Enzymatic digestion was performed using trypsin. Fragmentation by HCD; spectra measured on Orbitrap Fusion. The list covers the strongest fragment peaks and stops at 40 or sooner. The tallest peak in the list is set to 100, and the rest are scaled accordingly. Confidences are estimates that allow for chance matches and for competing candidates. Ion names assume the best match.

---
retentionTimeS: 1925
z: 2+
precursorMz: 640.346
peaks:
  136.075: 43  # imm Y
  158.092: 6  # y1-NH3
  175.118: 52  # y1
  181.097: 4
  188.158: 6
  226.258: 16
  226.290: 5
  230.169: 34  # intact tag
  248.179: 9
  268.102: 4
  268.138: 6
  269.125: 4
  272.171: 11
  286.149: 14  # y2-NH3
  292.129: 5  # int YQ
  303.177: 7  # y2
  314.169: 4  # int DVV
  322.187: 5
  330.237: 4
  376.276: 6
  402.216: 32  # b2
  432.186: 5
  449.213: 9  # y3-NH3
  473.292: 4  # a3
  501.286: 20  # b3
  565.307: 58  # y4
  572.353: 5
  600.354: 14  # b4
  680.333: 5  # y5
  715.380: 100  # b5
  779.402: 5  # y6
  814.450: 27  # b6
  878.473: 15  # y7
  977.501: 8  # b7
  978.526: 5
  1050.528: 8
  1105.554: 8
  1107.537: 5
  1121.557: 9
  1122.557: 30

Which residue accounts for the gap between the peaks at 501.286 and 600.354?
The two peaks differ by 99.068; this matches valine (V), residue mass 99.068.

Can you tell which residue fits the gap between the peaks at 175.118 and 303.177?
That is a gap of 128.059, so it matches glutamine (Q) (residue mass 128.059).

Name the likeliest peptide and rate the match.
1. (tmt)-GDVVDVYQR (99%)